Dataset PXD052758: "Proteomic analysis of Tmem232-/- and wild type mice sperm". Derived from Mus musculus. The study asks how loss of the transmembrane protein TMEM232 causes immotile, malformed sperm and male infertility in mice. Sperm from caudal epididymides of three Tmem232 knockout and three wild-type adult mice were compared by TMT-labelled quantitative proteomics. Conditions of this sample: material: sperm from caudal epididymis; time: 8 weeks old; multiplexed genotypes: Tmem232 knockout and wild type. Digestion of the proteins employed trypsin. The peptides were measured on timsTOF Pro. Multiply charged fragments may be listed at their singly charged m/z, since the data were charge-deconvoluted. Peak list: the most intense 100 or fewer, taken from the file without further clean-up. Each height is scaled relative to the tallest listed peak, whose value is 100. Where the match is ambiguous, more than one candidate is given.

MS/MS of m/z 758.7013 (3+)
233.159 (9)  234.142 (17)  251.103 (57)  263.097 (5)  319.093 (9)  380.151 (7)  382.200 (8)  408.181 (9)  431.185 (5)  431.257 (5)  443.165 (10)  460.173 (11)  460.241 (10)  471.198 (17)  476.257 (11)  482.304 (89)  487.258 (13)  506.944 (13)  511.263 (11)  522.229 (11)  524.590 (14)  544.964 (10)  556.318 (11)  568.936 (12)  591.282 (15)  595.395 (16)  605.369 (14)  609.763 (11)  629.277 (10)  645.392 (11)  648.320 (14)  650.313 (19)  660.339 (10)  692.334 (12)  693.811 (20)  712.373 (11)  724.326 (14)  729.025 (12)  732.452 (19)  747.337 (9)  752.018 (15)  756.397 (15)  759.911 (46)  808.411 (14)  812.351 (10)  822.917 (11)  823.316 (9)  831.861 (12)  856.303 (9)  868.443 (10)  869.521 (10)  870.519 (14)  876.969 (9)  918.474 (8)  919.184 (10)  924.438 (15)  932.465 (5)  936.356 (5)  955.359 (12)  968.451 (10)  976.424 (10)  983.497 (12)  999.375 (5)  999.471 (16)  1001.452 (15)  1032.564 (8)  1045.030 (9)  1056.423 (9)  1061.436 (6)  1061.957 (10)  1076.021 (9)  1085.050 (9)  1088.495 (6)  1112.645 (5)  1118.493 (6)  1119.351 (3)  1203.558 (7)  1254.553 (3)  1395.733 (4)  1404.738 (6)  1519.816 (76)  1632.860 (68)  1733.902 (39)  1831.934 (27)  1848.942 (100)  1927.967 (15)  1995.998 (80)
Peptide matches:
- DYFDTNPYFLEHHLPPLR [98%]
Monoisotopic mass: 2273.0906 Da
Error: -3.7 ppm
Share of listed intensity explained: 41%
Protein: Cilia-and flagella-associated protein 96 (Cfap96, Q3U1D9)
Residues the ladder does not order: D1-Y2, N6-F9, L10-E11, P15-R18
Peak identities: 482.304 (y4), 595.395 (y5), 732.452 (y6), 869.521 (y7), 556.318 (y9^2), 1632.860 (y13), 1733.902 (y14), 1848.942 (y15), 1995.998 (y16), 1404.738 (y11-NH3), 808.411 (y13-NH3^2), 1831.934 (y15-NH3), 999.375 (b8-NH3), 831.861 (b13-NH3^2), 251.103 (a2), 650.313 (int(PYFLE))